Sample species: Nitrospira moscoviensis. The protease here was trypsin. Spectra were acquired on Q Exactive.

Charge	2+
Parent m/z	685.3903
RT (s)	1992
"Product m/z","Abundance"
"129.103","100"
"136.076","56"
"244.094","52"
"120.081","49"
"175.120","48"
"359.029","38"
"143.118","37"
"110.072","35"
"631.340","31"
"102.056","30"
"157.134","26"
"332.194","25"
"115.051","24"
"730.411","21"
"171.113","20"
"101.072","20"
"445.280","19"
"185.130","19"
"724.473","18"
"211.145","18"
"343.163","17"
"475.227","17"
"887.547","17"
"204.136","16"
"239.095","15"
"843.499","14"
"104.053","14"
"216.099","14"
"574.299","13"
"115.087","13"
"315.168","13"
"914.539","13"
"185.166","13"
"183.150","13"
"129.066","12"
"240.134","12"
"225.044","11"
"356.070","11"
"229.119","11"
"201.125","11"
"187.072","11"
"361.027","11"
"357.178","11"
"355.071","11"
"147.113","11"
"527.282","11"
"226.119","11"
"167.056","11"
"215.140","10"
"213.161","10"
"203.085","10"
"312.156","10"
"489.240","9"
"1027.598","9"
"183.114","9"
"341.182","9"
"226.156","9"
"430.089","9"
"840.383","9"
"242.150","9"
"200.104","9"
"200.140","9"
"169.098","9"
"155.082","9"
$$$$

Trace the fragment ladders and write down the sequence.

The precursor at m/z 685.3903, charge 2+, has a neutral mass of 1368.766 Da.

y series, C-terminal residue first, counted from water plus a proton (19.018):
y1 147.113: +128.095 = K
y2 204.136: +57.023 = G
y(n) 332.194: +128.058 = possibly Q, or A + G (order not shown)
y(n) 445.280: +113.086 = L/I
y(n) 631.340: +186.060 = possibly W, or A + D, or E + G (order not shown)
y(n) 730.411: +99.071 = V
y(n) 843.499: +113.088 = L/I
y(n) 914.539: +71.040 = A
Step from the last y ion to MH+: 455.23 = an open gap

b-ion series, N-terminus onward, starting at 1.007 (a proton):
b(n) 115.051: +114.044 = maybe N, or G + G
b(n) 244.094: +129.043 = E
b(n) 343.163: +99.069 = V
b(n) 527.282: +184.119 = possibly A + L/I (order not shown)

The complement of y 914.539 lies 113.08 from b 343.163: L/I

Sequence with mass gaps: <114.044>EVLALV<186.060>L<128.058>GK. L is written for L/I.

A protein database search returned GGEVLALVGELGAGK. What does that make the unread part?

GG accounts for the 114.044 gap (calc. 114.043).
GE accounts for the 186.060 gap (calc. 186.064).
GA accounts for the 128.058 gap (calc. 128.059).
The peptide's calculated mass is 1368.761 Da.

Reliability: confident, 99%
Explained peaks:
mz,ion
102.056,Imm-E
115.051,b2
129.103,y1-H2O
147.113,y1
204.136,y2
216.099,a3
242.150,int(LGA)
244.094,b3
315.168,y4-NH3
332.194,y4
343.163,b4
357.178,int(GELG)
445.280,y5
527.282,b6
631.340,y7
730.411,y8
843.499,y9
914.539,y10